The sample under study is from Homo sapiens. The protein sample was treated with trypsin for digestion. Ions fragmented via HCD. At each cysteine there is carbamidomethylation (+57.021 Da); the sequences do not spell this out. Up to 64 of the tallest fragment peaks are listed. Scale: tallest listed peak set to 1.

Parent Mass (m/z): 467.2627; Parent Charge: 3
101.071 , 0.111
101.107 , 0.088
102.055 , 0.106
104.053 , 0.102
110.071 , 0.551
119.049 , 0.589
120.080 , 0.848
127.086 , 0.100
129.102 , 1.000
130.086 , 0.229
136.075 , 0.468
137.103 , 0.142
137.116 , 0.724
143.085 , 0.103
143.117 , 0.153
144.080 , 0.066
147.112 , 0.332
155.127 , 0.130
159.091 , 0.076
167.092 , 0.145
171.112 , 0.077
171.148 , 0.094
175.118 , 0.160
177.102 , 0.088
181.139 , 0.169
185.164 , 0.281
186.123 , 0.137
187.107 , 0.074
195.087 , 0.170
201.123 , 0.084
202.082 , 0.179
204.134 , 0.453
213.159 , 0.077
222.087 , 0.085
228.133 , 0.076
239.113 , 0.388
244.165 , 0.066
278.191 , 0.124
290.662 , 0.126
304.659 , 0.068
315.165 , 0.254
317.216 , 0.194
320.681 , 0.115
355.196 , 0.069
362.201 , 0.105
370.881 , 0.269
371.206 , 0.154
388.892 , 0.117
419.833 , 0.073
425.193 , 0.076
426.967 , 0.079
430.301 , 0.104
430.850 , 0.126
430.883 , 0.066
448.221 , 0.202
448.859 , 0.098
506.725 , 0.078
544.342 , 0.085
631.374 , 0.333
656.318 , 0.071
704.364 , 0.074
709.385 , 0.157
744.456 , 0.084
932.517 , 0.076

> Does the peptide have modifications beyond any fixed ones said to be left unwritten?
None to report.

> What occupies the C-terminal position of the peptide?
The residue is lysine (K).

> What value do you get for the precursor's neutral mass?
A neutral mass of 1398.766 Da follows from (m/z − 1.00728) × 3.

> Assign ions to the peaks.
imm. K (101.107); imm. M (104.053); imm. H (110.071); y1-H2O (129.102); y1-NH3 (130.086); y1 (147.112); y2-H2O (186.123); y2-NH3 (187.107); y2 (204.134); b2 (239.113); internal ISN (315.165); y3 (317.216); y4 (430.301); y5 (544.342); y6 (631.374); b6 (656.318); y7 (744.456); y9 (932.517)

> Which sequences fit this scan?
{"THTKGMISNLLGK": "99%"}

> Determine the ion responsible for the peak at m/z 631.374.
At m/z 631.374: y6, corresponding to the last 6 residues (SNLLGK), charge 1+.

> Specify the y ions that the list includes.
y1, y2, y3, y4, y5, y6, y7 and y9.

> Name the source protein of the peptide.
Plasminogen activator inhibitor 1 (SERPINE1, P05121), residues 165 to 177.

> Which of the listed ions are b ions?
b2 and b6.